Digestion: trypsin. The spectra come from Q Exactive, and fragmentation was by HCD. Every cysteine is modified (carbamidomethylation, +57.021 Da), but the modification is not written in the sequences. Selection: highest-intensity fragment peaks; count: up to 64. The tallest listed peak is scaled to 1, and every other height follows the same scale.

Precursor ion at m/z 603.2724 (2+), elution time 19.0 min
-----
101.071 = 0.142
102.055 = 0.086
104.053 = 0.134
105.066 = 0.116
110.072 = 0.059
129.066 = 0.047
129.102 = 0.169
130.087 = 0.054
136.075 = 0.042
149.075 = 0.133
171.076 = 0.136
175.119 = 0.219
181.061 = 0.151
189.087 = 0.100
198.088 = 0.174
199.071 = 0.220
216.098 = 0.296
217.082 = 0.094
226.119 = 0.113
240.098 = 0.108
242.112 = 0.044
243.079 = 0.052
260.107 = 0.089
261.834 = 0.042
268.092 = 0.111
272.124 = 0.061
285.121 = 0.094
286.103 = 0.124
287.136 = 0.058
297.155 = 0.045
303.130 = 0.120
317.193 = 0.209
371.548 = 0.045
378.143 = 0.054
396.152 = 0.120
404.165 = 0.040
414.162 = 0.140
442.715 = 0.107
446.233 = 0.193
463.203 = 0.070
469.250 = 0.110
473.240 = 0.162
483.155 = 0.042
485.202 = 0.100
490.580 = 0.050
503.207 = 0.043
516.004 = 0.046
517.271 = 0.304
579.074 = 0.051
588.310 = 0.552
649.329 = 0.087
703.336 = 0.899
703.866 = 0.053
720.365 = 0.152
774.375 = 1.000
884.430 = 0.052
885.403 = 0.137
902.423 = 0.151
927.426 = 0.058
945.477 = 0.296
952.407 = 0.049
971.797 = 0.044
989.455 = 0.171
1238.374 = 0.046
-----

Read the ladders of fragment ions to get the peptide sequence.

Converting the precursor at m/z 603.2724 (2+) to neutral mass gives 1204.530 Da.

From the C-terminus, the y series, with water plus one proton (19.018) as its origin:
y1 175.119: +156.101 = R
y3 317.193: +142.074 = a gap consistent with A + A
y4 446.233: +129.040 = E
y5 517.271: +71.038 = A
y6 588.310: +71.039 = A
y7 703.336: +115.026 = D
y8 774.375: +71.039 = A
y9 902.423: +128.048 = Q
y10 989.455: +87.032 = S
From the last y ion up to MH+: 216.08 = a gap consistent with D + T, or E + S

Starting from a proton (1.007), the b series reads from the N-terminus:
b2 217.082: +216.075 = a gap consistent with D + T, or E + S
b 503.207: +286.125 = a stretch that the mass alone does not identify

Partial sequence: [216.075]SQADAAE[142.074]R.

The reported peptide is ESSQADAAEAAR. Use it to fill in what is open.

216.075 = ES (calculated 216.075)
142.074 = AA (calculated 142.074)
The peptide's calculated mass is 1204.532 Da.

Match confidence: 99%
Assigned peaks: 774.375 -> y8 | 703.336 -> y7 | 588.310 -> y6 | 517.271 -> y5 | 216.098 -> internal-SQ | 199.071 -> b2-18 | 175.119 -> y1 | 317.193 -> y3 | 446.233 -> y4 | 198.088 -> internal-SQ-18 | 989.455 -> y10 | 902.423 -> y9 | 101.071 -> immonium Q | 414.162 -> b4-18 | 885.403 -> y9-17 | 286.103 -> b3-18 | 303.130 -> internal-SSQ | 442.715 -> y9-18^2 | 189.087 -> a2 | 485.202 -> b5-18 | 285.121 -> internal-SSQ-18 | 217.082 -> b2 | 102.055 -> a1 | 272.124 -> internal-AAE | 287.136 -> internal-SQA | 884.430 -> y9-18 | 503.207 -> b5